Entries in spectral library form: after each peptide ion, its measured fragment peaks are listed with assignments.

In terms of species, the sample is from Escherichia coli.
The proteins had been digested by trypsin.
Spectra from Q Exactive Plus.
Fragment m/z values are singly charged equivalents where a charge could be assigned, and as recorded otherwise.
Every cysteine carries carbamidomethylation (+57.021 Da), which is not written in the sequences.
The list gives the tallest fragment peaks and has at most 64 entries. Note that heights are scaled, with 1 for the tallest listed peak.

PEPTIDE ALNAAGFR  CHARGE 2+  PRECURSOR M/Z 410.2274
157.133[0.662] = a_2+
158.092[0.078] = y_1-NH3+
175.119[0.073] = y_1+
185.128[0.213] = b_2+
186.087[0.044] = internal NA
228.134[0.039] = internal LN
257.123[0.021] = internal NAA
280.133[0.011]
299.171[0.102] = b_3+
305.160[0.017] = y_2-NH3+
322.188[0.011] = y_2+
325.188[0.030]
362.182[0.024] = y_3-NH3+
370.209[0.019] = b_4+
379.208[0.189] = y_3+
433.218[0.021] = y_4-NH3+
450.245[0.316] = y_4+
521.283[0.298] = y_5+
531.266[0.019]
601.271[0.046]
618.299[0.182] = y_6-NH3+
635.325[1.000] = y_6+
731.383[0.018] = y_7-NH3+
748.411[0.010] = y_7+
759.379[0.023]
Estimated confidence: confident

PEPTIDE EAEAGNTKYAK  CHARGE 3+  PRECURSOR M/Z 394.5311
102.055[0.501] = a_1+
104.072[0.076]
110.072[0.172]
122.082[0.950]
124.086[0.068]
127.073[0.646]
129.103[0.071] = y_1-H2O+
130.086[0.092] = y_1-NH3+
147.113[0.149] = y_1+
151.028[0.126]
155.082[1.000]
158.575[0.189]
172.976[0.106]
177.006[0.068]
183.077[0.484] = b_2-H2O+
201.089[0.104] = b_2+
208.954[0.124]
216.705[0.097]
251.152[0.067]
334.188[0.192]
340.575[0.071]
366.801[0.086]
381.214[0.070] = y_3+
448.137[0.094]
634.382[0.079]
781.422[0.559] = y_7+
831.261[0.126]
852.459[0.716] = y_8+
963.492[0.745] = y_9-H2O+
979.807[0.080]
Estimated confidence: confident